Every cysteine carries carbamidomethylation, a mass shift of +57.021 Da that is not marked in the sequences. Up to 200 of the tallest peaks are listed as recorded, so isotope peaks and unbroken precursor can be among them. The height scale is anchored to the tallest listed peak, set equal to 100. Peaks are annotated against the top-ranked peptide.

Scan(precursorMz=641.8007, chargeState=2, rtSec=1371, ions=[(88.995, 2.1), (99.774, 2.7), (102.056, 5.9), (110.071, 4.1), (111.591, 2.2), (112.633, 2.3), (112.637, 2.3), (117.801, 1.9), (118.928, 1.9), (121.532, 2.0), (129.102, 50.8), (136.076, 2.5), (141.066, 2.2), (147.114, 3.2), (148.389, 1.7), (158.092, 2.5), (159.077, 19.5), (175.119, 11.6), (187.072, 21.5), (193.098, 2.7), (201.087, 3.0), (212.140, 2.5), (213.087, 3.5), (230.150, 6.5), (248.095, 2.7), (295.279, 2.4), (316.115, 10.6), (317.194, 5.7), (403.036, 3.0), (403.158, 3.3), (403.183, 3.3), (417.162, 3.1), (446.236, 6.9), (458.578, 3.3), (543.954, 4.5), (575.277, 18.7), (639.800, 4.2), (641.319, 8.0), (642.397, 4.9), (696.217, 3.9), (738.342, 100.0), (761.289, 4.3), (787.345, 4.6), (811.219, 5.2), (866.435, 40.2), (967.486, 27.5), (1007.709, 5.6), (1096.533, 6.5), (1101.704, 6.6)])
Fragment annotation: 175.119 y1 +R, 317.194 y3 +AA, 446.236 y4 +E, 575.277 y5 +E, 738.342 y6 +Y, 866.435 y7 +K, 967.486 y8 +T, 1096.533 y9 +E, 187.072 b2 +DA, 316.115 b3 +E, 417.162 b4 +T, 158.092 y1-NH3, 159.077 a2, 201.087 internal AE, 212.140 internal TK-H2O, 230.150 internal TK, 102.056 immonium E, 136.076 immonium Y
Proposed peptide: DAETKYEEAAR [0.99]
Modifications: none | Chemical formula: C53H83N15O22 | Precursor error: +2.4 ppm | Matched intensity: 65% | Cleavages seen: 8 of 10 | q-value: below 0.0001 | Source protein: Tropomyosin II isoform 3 (G4VN78) | Organism: Schistosoma mansoni | Order not fixed by the main ion series: D1-A2

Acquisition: The sample was obtained from Schistosoma mansoni. Protein cleavage by trypsin.